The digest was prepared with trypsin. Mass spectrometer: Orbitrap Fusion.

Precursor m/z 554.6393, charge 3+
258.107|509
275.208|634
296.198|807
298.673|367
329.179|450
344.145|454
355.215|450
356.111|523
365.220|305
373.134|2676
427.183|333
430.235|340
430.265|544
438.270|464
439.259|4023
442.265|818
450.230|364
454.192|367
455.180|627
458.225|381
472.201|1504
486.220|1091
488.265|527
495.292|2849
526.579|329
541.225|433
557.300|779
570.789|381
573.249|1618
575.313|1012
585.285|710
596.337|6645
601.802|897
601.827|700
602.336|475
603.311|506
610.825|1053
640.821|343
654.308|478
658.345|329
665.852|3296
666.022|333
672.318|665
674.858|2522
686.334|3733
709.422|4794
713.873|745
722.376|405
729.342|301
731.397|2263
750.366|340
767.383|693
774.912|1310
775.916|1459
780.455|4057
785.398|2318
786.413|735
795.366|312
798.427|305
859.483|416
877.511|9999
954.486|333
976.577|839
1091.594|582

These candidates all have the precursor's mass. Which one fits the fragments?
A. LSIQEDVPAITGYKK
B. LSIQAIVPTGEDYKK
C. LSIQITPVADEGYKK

A - LSIQEDVPAITGYKK. Matched b and y ions by option: 19 for A, 8 for B and 8 for C.

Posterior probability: 99%
Assignments:
877.511,y8
596.337,y5
709.422,y6
780.455,y7
439.259,y8^2+
686.334,b6
665.852,y12-18^2+
495.292,y4
373.134,internal QED
674.858,y12^2+
785.398,b7
731.397,y13^2+
472.201,internal QEDV
774.912,y14^2+
486.220,internal IQED
610.825,y11^2+
976.577,y9
442.265,b4
296.198,b3-18
601.827,y11-18^2+
767.383,b7-18
275.208,y2
1091.594,y10
258.107,internal QE
603.311,internal PAITGY
438.270,y3
344.145,internal EDV
329.179,internal SIQ
355.215,y6^2+
458.225,internal SIQE
298.673,y5^2+
450.230,internal TGYK